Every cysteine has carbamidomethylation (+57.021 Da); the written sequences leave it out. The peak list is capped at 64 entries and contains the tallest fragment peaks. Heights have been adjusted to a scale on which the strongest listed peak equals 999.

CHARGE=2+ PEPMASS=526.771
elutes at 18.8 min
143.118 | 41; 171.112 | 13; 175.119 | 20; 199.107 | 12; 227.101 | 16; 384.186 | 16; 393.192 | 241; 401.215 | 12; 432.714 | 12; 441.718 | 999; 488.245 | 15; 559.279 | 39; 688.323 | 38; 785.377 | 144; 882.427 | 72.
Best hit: AVPPEASPER (confidence 99%)
PTMs: none
Matched intensity: 100%
Order taken from the database: A1-V2, P8-E9
Explained peaks:
mz,ion
143.118,a2
171.112,b2
175.119,y1
199.107,PE-CO internal
227.101,PE internal
384.186,y3-NH3
393.192,y7++
401.215,y3
432.714,y8-H2O++
441.718,y8++
488.245,y4
559.279,y5
688.323,y6
785.377,y7
882.427,y8

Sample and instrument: Sample details: run type: standard. The fragments were produced by HCD. Origin: chemical peptide synthesis.